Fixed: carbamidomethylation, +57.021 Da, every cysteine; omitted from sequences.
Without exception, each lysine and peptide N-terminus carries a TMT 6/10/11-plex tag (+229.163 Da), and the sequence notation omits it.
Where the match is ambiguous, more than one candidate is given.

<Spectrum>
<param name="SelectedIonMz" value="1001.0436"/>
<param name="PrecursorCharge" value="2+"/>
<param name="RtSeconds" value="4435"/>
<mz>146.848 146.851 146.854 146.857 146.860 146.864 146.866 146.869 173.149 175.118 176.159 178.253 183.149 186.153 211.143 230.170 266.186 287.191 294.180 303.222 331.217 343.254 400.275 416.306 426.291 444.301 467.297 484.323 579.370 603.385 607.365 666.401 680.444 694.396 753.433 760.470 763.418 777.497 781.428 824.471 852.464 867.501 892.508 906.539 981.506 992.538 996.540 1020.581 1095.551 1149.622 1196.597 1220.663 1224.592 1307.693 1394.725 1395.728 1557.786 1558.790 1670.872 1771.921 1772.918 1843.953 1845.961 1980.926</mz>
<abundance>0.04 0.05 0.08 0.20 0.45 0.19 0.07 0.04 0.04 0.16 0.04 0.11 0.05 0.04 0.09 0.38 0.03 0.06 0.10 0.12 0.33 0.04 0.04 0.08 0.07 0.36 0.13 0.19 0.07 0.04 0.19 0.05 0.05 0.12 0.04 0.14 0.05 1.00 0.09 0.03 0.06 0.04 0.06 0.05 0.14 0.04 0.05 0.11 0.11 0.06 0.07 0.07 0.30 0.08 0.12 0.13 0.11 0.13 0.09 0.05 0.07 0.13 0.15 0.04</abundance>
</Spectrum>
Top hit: TLYSSAENEPPVPLVR
Est. probability: 0.99
Mods: only the fixed ones | Calculated mass: 2000.0781 Da | Share of listed intensity explained: 73% | Backbone bonds with an ion: 12 of 15 | Species: Bos taurus | Neutral mass: 2000.073 Da
Interpreted peaks:
175.118 y1
183.149 internal PL-CO
211.143 internal PL
230.170 cleaved tag
294.180 internal PPV
303.222 a1
331.217 b1
416.306 a2
426.291 b2-H2O
444.301 b2
467.297 y4-NH3
484.323 y4
579.370 a3
603.385 internal PPVPLV
607.365 b3
666.401 a4
680.444 y6
694.396 b4
753.433 a5
760.470 y7-NH3
763.418 b5-H2O
777.497 y7
781.428 b5
824.471 a6
852.464 b6
906.539 y8
981.506 b7
992.538 precursor-NH3(2+)
1020.581 y9
1095.551 b8
1149.622 y10
1196.597 a9
1220.663 y11
1224.592 b9
1307.693 y12
1394.725 y13
1395.728 y13 M+1
1557.786 y14
1558.790 y14 M+1
1670.872 y15

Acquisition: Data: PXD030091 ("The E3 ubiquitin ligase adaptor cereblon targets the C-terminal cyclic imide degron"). The study covers Homo sapiens and Bos taurus. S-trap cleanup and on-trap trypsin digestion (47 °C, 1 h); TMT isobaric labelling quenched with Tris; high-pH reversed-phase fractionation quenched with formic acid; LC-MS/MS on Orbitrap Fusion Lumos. Proteolysis was carried out with trypsin. Fragmentation: HCD; instrument: Orbitrap Fusion Lumos.